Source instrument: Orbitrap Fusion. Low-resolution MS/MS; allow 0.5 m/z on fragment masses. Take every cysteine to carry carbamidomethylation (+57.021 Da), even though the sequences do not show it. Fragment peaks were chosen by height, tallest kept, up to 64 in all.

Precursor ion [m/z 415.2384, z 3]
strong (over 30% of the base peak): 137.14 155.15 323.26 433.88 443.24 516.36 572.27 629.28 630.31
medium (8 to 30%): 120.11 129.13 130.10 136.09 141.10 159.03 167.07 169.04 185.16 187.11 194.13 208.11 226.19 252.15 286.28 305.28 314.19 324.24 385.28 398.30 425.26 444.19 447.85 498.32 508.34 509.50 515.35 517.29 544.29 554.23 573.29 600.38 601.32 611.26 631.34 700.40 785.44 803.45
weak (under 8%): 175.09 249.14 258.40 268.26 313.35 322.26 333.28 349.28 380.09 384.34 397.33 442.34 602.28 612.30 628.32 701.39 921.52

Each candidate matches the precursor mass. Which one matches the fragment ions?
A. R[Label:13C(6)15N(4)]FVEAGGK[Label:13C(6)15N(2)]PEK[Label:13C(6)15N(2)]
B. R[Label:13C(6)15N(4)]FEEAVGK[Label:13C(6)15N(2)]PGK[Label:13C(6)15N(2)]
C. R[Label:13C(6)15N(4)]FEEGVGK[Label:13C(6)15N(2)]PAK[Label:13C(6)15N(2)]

C, sequence R[Label:13C(6)15N(4)]FEEGVGK[Label:13C(6)15N(2)]PAK[Label:13C(6)15N(2)].

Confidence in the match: 99%
Assignments: y3+ (323.26), y1-H2O+ (137.14), b5+ (629.28), b3+ (443.24), y5+ (516.36), y1+ (155.15), b4+ (572.27), b5+ isotope (630.31), b2+ (314.19), y2+ (226.19), a4+ (544.29), b5-H2O+ (611.26), b3+ isotope (444.19), a2+ (286.28), F immonium (120.11), b7+ (785.44), b4+ isotope (573.29), b4-H2O+ (554.23), y5+ isotope (517.29), b3-H2O+ (425.26), b8+ (921.52), b7-H2O++ (384.34), y4-NH3+ (442.34)